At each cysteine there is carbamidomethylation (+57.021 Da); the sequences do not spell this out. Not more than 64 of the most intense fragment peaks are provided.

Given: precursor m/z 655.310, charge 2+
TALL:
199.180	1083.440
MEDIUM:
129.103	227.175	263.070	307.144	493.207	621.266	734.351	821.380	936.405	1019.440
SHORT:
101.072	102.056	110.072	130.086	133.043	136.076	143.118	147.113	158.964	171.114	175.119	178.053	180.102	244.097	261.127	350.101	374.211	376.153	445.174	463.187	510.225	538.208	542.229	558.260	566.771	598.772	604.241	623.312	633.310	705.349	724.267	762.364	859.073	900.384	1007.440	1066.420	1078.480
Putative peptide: LIM(ox)DSIQGECK, 50%; alternatively IIM(ox)DSLQGECK, 50%
Mass alone cannot separate the I and L versions.
Explained peaks (best match):
101.072,imm Q
102.056,imm E
129.103,y1-H2O+
130.086,y1-NH3+
133.043,imm C(cam)
147.113,y1+
199.180,a2+
227.175,b2+
261.127,int(IM(ox))
263.070,int(M(ox)D)
307.144,y2+
350.101,int(M(ox)DS)
374.211,b3+
376.153,int(IM(ox)D)
463.187,int(IM(ox)DS)
493.207,y4+
510.225,y9-CH4SO++
542.229,y9++
558.260,b5-H2O+
566.771,y10-CH4SO++
598.772,y10++
604.241,y5-NH3+
621.266,y5+
623.312,precursor-CH4SO++
734.351,y6+
821.380,y7+
936.405,y8+
1019.440,y9-CH4SO+
1066.420,y9-NH3+
1083.440,y9+

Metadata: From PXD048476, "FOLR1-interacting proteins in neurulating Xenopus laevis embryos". The material is from Xenopus laevis. Protease used: trypsin. The instrument in this experiment was Q Exactive.